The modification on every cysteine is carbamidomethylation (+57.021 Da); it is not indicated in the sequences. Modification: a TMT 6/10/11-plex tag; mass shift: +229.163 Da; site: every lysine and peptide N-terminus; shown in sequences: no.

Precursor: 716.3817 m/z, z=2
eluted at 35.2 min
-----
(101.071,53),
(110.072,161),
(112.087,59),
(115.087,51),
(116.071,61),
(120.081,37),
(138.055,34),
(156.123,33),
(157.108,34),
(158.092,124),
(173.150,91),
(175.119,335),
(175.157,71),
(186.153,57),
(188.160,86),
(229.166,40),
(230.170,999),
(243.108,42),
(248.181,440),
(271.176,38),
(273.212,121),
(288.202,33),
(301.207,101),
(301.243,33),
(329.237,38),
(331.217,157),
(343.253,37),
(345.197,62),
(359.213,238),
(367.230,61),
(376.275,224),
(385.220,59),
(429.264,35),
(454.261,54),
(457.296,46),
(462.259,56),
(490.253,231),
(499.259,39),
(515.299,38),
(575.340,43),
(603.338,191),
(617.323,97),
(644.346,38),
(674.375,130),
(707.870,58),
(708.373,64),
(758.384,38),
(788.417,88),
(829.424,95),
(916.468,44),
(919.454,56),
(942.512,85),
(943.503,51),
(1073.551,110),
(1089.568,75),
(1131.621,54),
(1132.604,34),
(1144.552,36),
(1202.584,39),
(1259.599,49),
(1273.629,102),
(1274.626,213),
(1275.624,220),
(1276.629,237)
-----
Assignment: EMIANQNNLR
P(correct): 0.99
Calculated mass: 1430.7503 Da
Intensity explained: 51%
Bonds covered: 8 of 9
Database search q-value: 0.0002
Source protein: Leucine--tRNA ligase, cytoplasmic (LARS1, A0A669DDJ5)
Location: 784-793
Organism: Oreochromis niloticus
Observed mass: 1430.749 Da
Order not fixed by the main ion series: none
Fragment annotation:
101.07,imm(Q)
112.09,imm(R-NH3)
157.11,y1-H2O
158.09,y1-NH3
175.12,y1
230.17,cleaved tag
271.18,y2-NH3
288.20,y2
331.22,a1
359.21,b1
385.22,y3-NH3
462.26,a2
490.25,b2
499.26,y4-NH3
575.34,a3
603.34,b3
644.35,y5
674.38,b4
707.87,precursor-NH3++
708.37,precursor-NH3++ isotope
758.38,y6
788.42,b5
829.42,y7
916.47,b6
942.51,y8
1073.55,y9
1144.55,b8

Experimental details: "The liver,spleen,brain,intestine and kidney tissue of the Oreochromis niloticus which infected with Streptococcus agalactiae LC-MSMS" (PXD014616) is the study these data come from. Source organism: Oreochromis niloticus niloticus. Sample details: fraction: 10. Digested with trypsin. The instrument in this experiment was Q Exactive; ions were fragmented by HCD.